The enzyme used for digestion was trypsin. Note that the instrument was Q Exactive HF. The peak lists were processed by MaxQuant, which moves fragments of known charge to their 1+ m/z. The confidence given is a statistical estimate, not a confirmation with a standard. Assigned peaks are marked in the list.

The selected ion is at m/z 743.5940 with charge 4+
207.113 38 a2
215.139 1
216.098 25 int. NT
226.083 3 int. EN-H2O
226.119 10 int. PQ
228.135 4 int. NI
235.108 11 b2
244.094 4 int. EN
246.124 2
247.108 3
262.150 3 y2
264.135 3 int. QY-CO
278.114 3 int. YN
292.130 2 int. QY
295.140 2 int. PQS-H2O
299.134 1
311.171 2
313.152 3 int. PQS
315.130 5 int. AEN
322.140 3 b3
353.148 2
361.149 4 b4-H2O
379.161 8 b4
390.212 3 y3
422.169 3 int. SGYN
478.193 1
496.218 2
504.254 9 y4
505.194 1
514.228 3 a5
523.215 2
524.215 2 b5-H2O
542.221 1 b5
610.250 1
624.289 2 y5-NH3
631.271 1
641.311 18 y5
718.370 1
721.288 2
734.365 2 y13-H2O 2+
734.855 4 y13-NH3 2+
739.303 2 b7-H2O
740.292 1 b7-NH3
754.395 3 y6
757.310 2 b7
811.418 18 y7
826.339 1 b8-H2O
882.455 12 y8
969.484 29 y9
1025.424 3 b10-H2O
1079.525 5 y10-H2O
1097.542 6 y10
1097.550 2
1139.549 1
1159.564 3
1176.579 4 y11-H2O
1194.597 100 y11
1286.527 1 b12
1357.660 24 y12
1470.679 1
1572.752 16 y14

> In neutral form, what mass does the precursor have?
The value is 2970.347 Da, the product of (m/z − 1.00728) and 4.

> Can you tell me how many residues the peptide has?
Length: 27 residues.

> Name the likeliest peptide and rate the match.
SFSGYNTSQAENISQYPQSAGLHNQSR [almost certain]

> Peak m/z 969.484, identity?
The signal at m/z 969.484 corresponds to y9, namely the last 9 residues (SAGLHNQSR), charge 1+.